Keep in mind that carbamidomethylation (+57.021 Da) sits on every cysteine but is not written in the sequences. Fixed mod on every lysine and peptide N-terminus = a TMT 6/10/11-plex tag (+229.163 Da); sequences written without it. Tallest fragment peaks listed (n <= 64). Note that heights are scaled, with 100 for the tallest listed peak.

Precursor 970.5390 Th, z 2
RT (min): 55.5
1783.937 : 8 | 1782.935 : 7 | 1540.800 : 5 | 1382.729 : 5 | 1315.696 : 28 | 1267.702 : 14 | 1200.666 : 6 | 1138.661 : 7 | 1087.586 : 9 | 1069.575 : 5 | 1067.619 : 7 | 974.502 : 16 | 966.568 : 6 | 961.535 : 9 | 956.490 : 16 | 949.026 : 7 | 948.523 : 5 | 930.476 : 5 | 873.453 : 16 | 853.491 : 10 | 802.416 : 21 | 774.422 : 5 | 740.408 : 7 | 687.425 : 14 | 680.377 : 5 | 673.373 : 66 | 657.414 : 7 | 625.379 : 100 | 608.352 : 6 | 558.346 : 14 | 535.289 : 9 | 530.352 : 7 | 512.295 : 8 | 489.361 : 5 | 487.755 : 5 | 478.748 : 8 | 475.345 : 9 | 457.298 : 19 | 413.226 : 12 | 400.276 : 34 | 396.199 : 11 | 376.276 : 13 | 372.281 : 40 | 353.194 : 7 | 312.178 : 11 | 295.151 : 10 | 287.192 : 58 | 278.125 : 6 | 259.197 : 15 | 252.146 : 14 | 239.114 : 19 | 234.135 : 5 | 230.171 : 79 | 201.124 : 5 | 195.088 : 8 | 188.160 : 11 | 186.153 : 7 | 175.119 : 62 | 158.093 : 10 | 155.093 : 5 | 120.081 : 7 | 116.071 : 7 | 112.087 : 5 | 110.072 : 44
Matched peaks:
m/z 175.119: y1
m/z 312.178: y2
m/z 413.226: y3
m/z 512.295: y4
m/z 625.379: y5
m/z 740.408: y6
m/z 853.491: y7
m/z 966.568: y8
m/z 1067.619: y9
m/z 1138.661: y10
m/z 1267.702: y11
m/z 1382.729: y12
m/z 1540.800: y14
m/z 287.192: b1
m/z 400.276: b2
m/z 457.298: b3
m/z 558.346: b4
m/z 673.373: b5
m/z 802.416: b6
m/z 873.453: b7
m/z 974.502: b8
m/z 1087.586: b9
m/z 1200.666: b10
m/z 1315.696: b11
m/z 158.093: y1-NH3
m/z 295.151: y2-NH3
m/z 396.199: y3-NH3
m/z 608.352: y5-NH3
m/z 956.490: b8-H2O
m/z 1069.575: b9-H2O
m/z 259.197: a1
m/z 372.281: a2
m/z 530.352: a4
m/z 774.422: a6
m/z 961.535: precursor-H2O++
m/z 201.124: int(VT)
m/z 239.114: int(TH)
m/z 110.072: imm H
m/z 112.087: imm R-NH3
m/z 230.171: intact tag
What it could be:
1. GIGTDEATIIDIVTHR | 99%
Calculated mass: 1939.0577 Da; Explained intensity: 82%; Order not shown by the fragments: none

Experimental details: Organism: Mus musculus. Experimental condition: strain: C57BL/6 background; material: tibialis anterior muscle; health: mixed: healthy and Duchenne muscular dystrophy models; time: 16 weeks of age; multiplexed genotypes: wild type, mdx, mdx52 (3 mice each); fraction: IEF fraction 50. The digestion used trypsin. For these measurements the instrument was Q Exactive and fragmentation was done by HCD.